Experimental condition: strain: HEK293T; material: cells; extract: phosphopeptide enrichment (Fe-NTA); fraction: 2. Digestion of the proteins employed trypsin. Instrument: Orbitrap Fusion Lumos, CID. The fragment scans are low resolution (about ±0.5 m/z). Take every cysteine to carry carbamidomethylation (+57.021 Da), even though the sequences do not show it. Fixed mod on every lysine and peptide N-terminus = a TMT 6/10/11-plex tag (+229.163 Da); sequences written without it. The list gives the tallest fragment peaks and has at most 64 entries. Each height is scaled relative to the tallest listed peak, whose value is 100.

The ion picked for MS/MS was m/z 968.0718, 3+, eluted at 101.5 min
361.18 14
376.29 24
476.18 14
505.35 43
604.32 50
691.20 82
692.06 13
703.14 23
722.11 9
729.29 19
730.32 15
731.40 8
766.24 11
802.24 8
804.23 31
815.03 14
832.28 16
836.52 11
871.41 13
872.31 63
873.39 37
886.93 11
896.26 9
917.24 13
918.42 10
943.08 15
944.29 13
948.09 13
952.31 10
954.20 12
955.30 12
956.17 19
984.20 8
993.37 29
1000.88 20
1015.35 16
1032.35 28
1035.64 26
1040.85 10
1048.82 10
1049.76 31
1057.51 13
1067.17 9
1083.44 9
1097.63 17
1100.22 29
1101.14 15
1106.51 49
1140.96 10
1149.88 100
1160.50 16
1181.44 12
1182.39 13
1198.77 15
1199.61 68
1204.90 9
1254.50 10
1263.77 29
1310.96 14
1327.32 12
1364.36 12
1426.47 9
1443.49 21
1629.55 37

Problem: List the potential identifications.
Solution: EEENADS[+79.9663]DDEGELQDLLSQDWR (confidence 99%)

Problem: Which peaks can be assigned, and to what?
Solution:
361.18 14 y2
376.29 24 unassigned
476.18 14 y3
505.35 43 unassigned
604.32 50 y4
691.20 82 y5
692.06 13 y5 iso1
703.14 23 unassigned
722.11 9 unassigned
729.29 19 unassigned
730.32 15 unassigned
731.40 8 unassigned
766.24 11 b12-H3PO4++
802.24 8 b5
804.23 31 y6
815.03 14 unassigned
832.28 16 unassigned
836.52 11 unassigned
871.41 13 unassigned
872.31 63 b13++
873.39 37 unassigned
886.93 11 b14-H3PO4++
896.26 9 unassigned
917.24 13 b6 or y7
918.42 10 unassigned
943.08 15 unassigned
944.29 13 unassigned
948.09 13 unassigned
952.31 10 unassigned
954.20 12 unassigned
955.30 12 unassigned
956.17 19 unassigned
984.20 8 unassigned
993.37 29 y16++ or b15++
1000.88 20 b16-H3PO4++
1015.35 16 unassigned
1032.35 28 y8
1035.64 26 unassigned
1040.85 10 b16-H2O++
1048.82 10 unassigned
1049.76 31 b16++
1057.51 13 b17-H3PO4++
1067.17 9 unassigned
1083.44 9 unassigned
1097.63 17 b17-H2O++
1100.22 29 unassigned
1101.14 15 unassigned
1106.51 49 b17++
1140.96 10 b18-H2O++
1149.88 100 b18++
1160.50 16 y9
1181.44 12 b8-H2O
1182.39 13 b8-NH3
1198.77 15 unassigned
1199.61 68 b8 or y20-NH3++
1204.90 9 unassigned
1254.50 10 unassigned
1263.77 29 unassigned
1310.96 14 unassigned
1327.32 12 unassigned
1364.36 12 unassigned
1426.47 9 b10-NH3
1443.49 21 b10
1629.55 37 b12

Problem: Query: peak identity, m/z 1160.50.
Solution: The identity of the m/z 1160.50 peak is y9: the last 9 residues (QDLLSQDWR), charge 1+.

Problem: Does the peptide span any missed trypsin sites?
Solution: None.

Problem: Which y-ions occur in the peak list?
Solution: y2, y3, y4, y5, y6, y8 and y9.

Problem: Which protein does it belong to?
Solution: Zinc finger protein 830 (ZNF830, Q96NB3), residues 345 to 366.